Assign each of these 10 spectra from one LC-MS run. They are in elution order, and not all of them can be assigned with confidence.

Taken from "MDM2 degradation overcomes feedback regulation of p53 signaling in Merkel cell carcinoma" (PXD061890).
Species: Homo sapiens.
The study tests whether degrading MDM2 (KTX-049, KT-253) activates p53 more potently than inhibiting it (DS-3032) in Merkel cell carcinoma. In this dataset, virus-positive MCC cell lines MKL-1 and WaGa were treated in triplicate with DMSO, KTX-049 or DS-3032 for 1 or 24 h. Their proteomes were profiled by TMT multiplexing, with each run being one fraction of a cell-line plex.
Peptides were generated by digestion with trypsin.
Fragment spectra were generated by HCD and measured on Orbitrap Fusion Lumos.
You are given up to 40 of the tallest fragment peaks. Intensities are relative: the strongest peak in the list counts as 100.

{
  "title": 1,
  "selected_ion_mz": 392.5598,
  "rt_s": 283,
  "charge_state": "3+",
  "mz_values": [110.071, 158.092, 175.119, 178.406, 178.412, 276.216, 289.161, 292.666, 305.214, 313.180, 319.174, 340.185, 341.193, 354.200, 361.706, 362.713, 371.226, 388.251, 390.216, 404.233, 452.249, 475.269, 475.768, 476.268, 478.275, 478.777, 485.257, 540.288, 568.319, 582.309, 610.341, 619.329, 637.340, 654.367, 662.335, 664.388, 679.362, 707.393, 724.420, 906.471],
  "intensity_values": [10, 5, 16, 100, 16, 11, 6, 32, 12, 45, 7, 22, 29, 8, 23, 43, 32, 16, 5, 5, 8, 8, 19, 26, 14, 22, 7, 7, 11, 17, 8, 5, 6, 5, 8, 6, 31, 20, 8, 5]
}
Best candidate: [TMTpro]-M[Oxidation]RAPPAGR, probability 35%
Ion assignments:
y1-NH3	158.09
y1	175.12
tag ion	305.21
y7-NH3²⁺	354.20
y7²⁺	362.71
prec-CH4SO³⁺	371.23
b1	452.25
y6	568.32
y7-NH3	707.39
y7	724.42

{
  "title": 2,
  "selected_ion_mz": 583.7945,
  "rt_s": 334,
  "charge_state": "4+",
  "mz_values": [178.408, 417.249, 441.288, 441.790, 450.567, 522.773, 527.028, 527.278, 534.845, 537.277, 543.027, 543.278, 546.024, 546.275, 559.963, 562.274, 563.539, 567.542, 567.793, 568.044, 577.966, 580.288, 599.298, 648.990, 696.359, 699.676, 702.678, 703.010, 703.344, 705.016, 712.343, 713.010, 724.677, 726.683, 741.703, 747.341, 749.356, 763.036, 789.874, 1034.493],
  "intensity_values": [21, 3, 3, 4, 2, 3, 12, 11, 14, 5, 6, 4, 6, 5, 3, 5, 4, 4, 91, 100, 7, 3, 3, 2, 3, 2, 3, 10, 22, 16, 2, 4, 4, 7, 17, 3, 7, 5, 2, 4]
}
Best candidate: unknown

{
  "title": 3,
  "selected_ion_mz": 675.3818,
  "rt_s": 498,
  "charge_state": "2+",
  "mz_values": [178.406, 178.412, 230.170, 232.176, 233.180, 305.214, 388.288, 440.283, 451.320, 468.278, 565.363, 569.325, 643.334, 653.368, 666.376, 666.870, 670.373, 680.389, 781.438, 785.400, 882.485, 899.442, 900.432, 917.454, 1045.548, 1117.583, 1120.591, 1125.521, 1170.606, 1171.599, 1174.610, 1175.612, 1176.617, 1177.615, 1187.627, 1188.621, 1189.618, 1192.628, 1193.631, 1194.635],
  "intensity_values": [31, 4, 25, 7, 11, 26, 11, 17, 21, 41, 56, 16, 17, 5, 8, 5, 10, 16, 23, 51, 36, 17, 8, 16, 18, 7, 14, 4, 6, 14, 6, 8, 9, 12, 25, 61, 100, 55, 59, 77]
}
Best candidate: no reliable match

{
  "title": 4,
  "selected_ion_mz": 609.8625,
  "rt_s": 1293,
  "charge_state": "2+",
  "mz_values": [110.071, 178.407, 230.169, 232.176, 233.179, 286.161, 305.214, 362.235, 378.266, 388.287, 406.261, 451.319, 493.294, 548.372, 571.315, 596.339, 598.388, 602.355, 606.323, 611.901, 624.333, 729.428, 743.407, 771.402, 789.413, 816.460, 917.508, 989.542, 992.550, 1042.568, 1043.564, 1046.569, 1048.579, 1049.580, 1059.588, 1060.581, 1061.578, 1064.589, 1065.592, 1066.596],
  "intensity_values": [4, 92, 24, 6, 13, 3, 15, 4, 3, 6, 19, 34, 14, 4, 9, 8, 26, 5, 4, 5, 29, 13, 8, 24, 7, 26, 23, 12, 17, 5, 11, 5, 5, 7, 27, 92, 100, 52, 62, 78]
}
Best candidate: no peptide assigned

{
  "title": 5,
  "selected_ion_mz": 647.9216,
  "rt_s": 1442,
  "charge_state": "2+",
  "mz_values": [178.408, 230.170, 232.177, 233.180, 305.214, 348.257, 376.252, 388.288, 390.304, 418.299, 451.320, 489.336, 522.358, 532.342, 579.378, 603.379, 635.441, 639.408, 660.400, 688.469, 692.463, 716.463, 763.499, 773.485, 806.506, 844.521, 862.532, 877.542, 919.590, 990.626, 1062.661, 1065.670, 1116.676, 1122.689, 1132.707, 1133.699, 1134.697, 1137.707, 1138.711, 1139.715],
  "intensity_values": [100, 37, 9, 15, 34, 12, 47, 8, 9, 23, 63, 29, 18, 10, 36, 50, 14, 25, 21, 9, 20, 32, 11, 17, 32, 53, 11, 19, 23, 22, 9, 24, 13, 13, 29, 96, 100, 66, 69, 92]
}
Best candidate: [TMTpro]-LNGALAK[TMTpro], probability 50% or [TMTpro]-LNAGLAK[TMTpro], probability 15% or [TMTpro]-LAGGLQK[TMTpro], probability 5%
Ion assignments for the first candidate:
tag ion	305.21
a1	390.30
b1	418.30
y1	451.32
y2	522.36
b2	532.34
y3	635.44
prec-NH3²⁺	639.41
b4	660.40
y4-H2O	688.47
y5	763.50
b5	773.49
b6	844.52
y6	877.54

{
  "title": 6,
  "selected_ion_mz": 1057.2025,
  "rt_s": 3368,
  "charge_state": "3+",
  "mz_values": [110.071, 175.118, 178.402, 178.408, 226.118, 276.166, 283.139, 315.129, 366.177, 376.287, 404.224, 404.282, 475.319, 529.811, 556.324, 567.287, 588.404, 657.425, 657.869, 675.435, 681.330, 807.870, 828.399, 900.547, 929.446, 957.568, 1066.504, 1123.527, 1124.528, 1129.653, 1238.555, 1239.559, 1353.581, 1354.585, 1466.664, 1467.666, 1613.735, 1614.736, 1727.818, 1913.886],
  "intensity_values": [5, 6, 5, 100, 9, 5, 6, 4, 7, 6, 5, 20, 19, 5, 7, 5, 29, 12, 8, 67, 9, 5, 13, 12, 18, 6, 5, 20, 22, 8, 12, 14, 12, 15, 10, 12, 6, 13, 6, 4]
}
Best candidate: not identified

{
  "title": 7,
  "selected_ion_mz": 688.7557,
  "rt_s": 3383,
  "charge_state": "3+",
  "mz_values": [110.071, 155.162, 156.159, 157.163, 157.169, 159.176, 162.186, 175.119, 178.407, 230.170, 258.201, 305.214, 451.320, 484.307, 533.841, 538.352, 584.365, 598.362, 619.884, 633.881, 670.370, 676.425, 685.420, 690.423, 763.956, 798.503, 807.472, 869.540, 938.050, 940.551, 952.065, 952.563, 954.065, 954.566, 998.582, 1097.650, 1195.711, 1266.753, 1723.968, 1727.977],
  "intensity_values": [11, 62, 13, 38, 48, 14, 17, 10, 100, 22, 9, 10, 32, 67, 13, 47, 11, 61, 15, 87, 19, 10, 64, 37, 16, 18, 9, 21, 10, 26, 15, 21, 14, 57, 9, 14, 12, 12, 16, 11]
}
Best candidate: [Acetyl]-MK[TMTpro]K[TMTpro]MPLFSK[TMTpro], probability 55%
Ion assignments:
tag ion	305.21
y1	451.32
y2	538.35
b5²⁺	633.88
y3	685.42
b6²⁺	690.42
b7²⁺	763.96
y4	798.50
b8²⁺	807.47
b5	1266.75

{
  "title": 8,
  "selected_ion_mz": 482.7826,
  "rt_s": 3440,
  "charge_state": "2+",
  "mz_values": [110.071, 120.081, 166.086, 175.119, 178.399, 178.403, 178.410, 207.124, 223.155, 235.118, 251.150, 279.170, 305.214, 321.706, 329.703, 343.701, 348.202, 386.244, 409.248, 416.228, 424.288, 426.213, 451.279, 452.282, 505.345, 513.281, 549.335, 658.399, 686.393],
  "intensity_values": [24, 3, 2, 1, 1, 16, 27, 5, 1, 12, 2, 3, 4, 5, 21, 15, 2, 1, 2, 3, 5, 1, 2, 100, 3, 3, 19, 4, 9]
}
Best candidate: no reliable match

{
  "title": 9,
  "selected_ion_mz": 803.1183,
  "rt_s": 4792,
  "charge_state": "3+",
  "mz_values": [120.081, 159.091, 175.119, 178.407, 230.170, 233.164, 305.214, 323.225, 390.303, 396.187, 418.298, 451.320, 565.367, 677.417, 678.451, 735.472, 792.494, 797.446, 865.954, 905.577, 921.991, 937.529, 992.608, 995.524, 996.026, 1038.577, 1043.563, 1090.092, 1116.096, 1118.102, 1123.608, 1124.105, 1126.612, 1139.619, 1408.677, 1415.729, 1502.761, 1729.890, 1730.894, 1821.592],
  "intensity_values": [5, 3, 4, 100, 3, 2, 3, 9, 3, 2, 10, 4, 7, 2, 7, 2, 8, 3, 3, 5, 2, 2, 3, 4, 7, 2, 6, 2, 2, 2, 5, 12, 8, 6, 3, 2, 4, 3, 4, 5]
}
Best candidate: unidentified

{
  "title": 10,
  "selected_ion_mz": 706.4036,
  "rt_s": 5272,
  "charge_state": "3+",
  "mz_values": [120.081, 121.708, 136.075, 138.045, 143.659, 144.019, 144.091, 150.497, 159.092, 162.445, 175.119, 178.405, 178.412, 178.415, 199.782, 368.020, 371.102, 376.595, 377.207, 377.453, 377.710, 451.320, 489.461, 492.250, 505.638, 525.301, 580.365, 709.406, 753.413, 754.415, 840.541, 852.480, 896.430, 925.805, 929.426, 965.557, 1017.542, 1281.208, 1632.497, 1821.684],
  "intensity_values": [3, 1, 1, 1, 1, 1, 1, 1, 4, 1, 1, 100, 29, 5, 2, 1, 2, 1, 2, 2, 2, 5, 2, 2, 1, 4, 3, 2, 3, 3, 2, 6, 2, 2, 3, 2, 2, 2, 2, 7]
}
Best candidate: no reliable match